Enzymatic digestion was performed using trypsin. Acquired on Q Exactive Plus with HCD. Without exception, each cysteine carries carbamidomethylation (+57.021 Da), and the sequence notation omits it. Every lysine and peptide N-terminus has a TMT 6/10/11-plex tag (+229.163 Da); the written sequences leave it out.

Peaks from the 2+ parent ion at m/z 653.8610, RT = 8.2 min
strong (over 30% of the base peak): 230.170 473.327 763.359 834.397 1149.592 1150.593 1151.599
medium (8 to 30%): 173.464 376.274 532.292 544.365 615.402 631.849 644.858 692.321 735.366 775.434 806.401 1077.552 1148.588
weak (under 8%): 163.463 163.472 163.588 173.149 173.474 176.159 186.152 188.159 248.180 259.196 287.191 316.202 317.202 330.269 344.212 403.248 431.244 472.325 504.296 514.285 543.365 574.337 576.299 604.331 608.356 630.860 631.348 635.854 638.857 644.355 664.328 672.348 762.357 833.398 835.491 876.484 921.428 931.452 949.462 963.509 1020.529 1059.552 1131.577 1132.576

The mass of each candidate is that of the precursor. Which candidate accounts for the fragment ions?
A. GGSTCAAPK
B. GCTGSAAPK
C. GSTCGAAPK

Candidate A. A count of matched b and y ions gives 16 for A, 10 for B and 10 for C.

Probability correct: 0.99
Marked peaks: 230.170 [tag ion], 259.196 [a1], 287.191 [b1], 344.212 [b2], 376.274 [y1], 403.248 [a3], 431.244 [b3], 473.327 [y2], 504.296 [a4], 514.285 [b4-H2O], 532.292 [b4], 544.365 [y3], 615.402 [y4], 644.858 [precursor-H2O^2], 664.328 [a5], 692.321 [b5], 735.366 [a6], 763.359 [b6], 775.434 [y5], 806.401 [a7], 834.397 [b7], 876.484 [y6], 931.452 [b8], 963.509 [y7], 1020.529 [y8]